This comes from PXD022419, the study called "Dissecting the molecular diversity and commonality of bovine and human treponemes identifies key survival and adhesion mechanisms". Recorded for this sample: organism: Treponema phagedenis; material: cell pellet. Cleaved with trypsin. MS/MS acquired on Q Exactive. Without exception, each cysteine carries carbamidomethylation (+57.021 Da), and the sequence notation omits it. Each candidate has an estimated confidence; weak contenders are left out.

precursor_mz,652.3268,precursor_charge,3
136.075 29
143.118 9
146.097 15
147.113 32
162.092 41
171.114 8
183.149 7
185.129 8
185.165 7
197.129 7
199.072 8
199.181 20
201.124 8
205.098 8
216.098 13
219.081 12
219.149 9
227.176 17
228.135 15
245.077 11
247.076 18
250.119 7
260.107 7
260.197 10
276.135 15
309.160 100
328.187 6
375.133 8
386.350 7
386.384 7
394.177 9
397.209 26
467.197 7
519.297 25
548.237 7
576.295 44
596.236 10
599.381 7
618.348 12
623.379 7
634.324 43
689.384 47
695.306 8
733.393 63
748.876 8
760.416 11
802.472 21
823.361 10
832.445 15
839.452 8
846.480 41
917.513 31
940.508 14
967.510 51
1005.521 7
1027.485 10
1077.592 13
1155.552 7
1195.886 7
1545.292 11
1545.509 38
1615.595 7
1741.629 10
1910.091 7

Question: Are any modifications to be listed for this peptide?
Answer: None.

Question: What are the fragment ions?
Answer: 147.11 (y1 +K); 260.20 (y2 +L); 519.30 (y4 +MQ); 634.32 (y5 +D); 733.39 (y6 +V); 846.48 (y7 +I); 917.51 (y8 +A); 205.10 (b2 +FG); 467.20 (b4 +FD); 596.24 (b5 +E); 695.31 (b6 +V); 823.36 (b7 +Q); 328.19 (int IVD); 375.13 (int DMQ)

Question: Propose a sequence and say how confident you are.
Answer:
#1 FGFDEVQSQAIVDMQLK: 99%

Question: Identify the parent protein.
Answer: DNA gyrase subunit A (gyrA, A0A0B7GWI4, Treponema phagedenis), residues 418 to 434.

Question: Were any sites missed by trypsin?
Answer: None were missed.

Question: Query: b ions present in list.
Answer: b2, b4, b5, b6 and b7.